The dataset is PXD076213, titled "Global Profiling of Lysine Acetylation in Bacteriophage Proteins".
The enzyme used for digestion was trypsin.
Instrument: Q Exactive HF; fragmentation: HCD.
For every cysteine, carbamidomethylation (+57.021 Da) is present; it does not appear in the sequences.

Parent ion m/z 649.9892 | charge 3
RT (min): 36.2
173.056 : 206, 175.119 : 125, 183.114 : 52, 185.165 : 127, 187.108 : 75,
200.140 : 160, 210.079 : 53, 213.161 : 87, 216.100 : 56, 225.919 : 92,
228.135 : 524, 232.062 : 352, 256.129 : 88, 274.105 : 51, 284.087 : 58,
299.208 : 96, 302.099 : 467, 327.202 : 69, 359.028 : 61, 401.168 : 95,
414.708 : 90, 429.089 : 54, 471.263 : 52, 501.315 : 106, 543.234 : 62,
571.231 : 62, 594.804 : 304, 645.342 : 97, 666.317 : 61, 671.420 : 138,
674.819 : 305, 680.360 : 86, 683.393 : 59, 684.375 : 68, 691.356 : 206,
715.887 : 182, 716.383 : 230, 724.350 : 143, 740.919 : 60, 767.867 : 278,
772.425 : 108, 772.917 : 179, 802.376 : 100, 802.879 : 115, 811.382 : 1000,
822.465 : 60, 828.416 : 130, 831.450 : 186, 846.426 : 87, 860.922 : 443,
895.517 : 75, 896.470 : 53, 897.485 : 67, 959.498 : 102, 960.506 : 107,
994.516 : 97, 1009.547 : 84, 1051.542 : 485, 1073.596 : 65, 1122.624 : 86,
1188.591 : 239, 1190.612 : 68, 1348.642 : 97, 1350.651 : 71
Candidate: GGIVSSVCHGYCGLLNVR, 0.99
Modifications: only the fixed ones | Calculated mass: 1946.9455 Da | Error: +0.1 ppm | Intensity explained: 55% | Stretches of unproven order: G1-I3, G13-L14, L15-V17
Explained peaks:
* 175.119 = y1 +R
* 501.315 = y4 +LNV
* 671.420 = y6 +GL
* 831.450 = y7 +C
* 994.516 = y8 +Y
* 1051.542 = y9 +G
* 1188.591 = y10 +H
* 594.804 = y10²⁺
* 1348.642 = y11 +C
* 674.819 = y11²⁺
* 724.350 = y12²⁺ +V
* 767.867 = y13²⁺ +S
* 811.382 = y14²⁺ +S
* 860.922 = y15²⁺ +V
* 228.135 = b3 +GGI
* 327.202 = b4 +V
* 802.376 = y14-H2O²⁺
* 802.879 = y14-NH3²⁺
* 200.140 = a3
* 299.208 = a4
* 185.165 = int IV-CO
* 187.108 = int VS
* 213.161 = int IV